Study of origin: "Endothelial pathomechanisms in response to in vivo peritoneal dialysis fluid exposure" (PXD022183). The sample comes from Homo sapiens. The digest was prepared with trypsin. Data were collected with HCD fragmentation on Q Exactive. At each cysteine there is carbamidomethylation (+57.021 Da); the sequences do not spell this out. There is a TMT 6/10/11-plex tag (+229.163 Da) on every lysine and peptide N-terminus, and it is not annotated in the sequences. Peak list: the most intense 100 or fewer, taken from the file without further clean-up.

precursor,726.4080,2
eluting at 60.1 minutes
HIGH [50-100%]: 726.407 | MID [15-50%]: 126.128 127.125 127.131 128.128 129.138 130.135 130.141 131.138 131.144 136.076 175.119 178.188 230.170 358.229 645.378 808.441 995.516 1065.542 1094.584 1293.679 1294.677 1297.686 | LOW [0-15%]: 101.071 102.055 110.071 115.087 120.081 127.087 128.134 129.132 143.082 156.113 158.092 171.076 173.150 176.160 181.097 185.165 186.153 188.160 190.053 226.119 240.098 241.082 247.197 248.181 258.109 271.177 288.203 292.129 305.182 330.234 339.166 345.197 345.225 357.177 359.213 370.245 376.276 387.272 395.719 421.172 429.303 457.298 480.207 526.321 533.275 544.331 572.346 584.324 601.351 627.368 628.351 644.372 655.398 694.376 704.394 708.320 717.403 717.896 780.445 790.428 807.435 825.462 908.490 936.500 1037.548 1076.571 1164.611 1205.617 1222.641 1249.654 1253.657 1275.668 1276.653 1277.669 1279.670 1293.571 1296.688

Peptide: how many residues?
Residue count: 10.

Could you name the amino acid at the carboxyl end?
Arginine (R).

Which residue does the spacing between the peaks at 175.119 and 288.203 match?
Between the peaks lies a gap of 113.084, matching leucine or isoleucine (L/I), for which the residue mass is 113.084.

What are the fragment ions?
175.119	y1
288.203	y2
387.272	y3
644.372	y5
807.435	y6
908.490	y7
995.516	y8
1094.584	y9
358.229	b1
457.298	b2
544.331	b3
645.378	b4
808.441	b5
936.500	b6
1065.542	b7
1164.611	b8
158.092	y1-NH3
271.177	y2-NH3
370.245	y3-NH3
1076.571	y9-H2O
526.321	b3-H2O
627.368	b4-H2O
628.351	b4-NH3
790.428	b5-H2O
330.234	a1
429.303	a2
780.445	a5
1037.548	a7
717.403	precursor-H2O++
717.896	precursor-NH3++
726.407	precursor++
240.098	internal-QE-H2O
258.109	internal-QE
292.129	internal-YQ
339.166	internal-QEV-H2O
357.177	internal-QEV
421.172	internal-YQE
480.207	internal-STYQ
101.071	immonium Q
102.055	immonium E
136.076	immonium Y
230.170	intact tag
126.128	tag reporter
127.125	tag reporter
127.131	tag reporter
128.128	tag reporter
128.134	tag reporter
129.132	tag reporter
129.138	tag reporter
130.135	tag reporter
130.141	tag reporter
131.138	tag reporter
131.144	tag reporter

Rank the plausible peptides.
QVSTYQEVIR - 99%

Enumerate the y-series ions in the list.
y1, y2, y3, y5, y6, y7, y8 and y9.

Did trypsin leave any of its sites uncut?
It has none.